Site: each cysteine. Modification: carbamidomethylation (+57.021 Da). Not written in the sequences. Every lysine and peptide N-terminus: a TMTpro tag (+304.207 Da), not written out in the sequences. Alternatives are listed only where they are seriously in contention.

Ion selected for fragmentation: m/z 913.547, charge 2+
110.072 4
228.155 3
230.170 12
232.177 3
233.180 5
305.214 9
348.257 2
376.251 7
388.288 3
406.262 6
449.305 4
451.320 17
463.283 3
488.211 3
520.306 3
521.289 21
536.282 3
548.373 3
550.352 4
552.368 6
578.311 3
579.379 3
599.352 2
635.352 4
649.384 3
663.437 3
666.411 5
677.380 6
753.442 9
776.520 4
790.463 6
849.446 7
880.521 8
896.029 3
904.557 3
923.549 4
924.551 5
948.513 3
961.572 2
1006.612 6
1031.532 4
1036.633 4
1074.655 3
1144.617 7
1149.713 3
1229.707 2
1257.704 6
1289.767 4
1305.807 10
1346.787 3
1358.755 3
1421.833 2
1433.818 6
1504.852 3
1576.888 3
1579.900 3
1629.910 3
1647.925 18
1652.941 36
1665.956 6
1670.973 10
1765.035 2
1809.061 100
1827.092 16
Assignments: b2 521.29, y1 451.32, y10 1305.81, y4 753.44, whole tag 305.21, b5 790.46, b1 406.26, b4 677.38, y3 666.41, y7 1036.63, y6 923.55, b11-NH3 1358.76, y2 579.38, y8 1149.71, b3 578.31, y3-NH3 649.38, b10-H2O 1229.71
Leading candidate: TN[Deamidated]GVLLGISSQK, probability 99%
Calculated mass: 1825.0806 Da | Share of listed intensity explained: 25% | Protein's organism: Python bivittatus | Precursor neutral mass: 1825.079 Da | Order not fixed by the main ion series: G7-I8

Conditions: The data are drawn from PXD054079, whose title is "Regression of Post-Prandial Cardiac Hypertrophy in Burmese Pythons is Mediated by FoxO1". The sample was sourced from Python bivittatus. Sample details: material: heart ventricle tissue; mixed: pooled feeding timepoints (TMT multiplex). Digestion of the proteins employed trypsin. Data acquired on Q Exactive HF-X. Peaks come from MaxQuant's processed lists, in which most multiply charged fragments are given as 1+.